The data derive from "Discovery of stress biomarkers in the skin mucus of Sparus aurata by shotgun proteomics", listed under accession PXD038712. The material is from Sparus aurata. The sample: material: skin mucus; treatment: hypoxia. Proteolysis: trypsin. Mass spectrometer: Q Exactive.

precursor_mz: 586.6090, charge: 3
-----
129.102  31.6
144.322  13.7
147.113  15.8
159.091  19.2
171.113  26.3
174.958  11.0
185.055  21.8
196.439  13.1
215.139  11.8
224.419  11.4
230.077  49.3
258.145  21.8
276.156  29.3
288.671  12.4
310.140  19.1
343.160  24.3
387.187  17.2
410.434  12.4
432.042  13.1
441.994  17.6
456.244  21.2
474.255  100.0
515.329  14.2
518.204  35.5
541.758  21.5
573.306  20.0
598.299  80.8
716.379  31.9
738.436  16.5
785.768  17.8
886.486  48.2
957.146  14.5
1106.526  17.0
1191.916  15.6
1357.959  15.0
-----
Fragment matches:
- 147.11: y1 +K
- 276.16: y2 +E
- 541.76: y8^2+
- 598.30: y9^2+ +L
- 230.08: b2 +DN
- 129.10: y1-H2O
- 258.15: y2-H2O
- 387.19: y3-NH3
- 159.09: immonium W
Sequence: DNFWLTREEYQEK - 90%
Modified residues: none; Calculated mass: 1756.8057 Da; Error: -0.3 ppm; Intensity explained: 33%; Bond coverage: 5 of 12; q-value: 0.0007; Protein match: Actin-related protein 2 (ACTR2, A0A671X791); Species: Sparus aurata; Observed mass: 1756.805 Da; Order not fixed by the main ion series: D1-N2, F3-W4, T6-Q11
Likely co-fragmented peptide: GDLGIEIPTEK/2 at m/z 586.31, with b4 343.16, b5 456.24, y4 474.26, y6 716.38, y8 886.49